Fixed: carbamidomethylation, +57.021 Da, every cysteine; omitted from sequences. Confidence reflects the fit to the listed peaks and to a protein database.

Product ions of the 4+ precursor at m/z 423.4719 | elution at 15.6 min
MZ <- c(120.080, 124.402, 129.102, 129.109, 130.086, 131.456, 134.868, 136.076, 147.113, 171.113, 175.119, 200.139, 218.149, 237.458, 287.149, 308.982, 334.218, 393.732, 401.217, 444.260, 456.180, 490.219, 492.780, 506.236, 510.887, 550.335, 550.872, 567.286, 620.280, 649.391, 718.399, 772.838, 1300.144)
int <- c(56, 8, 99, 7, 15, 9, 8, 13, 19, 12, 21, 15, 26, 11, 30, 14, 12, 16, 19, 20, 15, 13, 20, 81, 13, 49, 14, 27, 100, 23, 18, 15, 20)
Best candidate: FRSDNSPTHVGFKAK
Confidence: 99%
Runners-up: none found
Formula: C75H115N23O22
Error: -0.1 ppm
Bond coverage: 9 of 14
Protein's organism: Homo sapiens
Neutral mass: 1689.858 Da
Annotation:
120.080 F immonium
129.102 y_1-18
130.086 y_1-17
147.113 y_1
200.139 y_2-18
218.149 y_2
287.149 b_2-17
393.732 y_7(2+)
444.260 y_8(2+)
492.780 y_9(2+)
506.236 b_4
550.335 y_5
620.280 b_5
649.391 y_6

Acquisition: The sample was sourced from Homo sapiens. Recorded for this sample: material: urine; method: MStern blot, Q Exactive, 75 min gradient, DDA. The protease here was trypsin. The peptide ions were fragmented by HCD.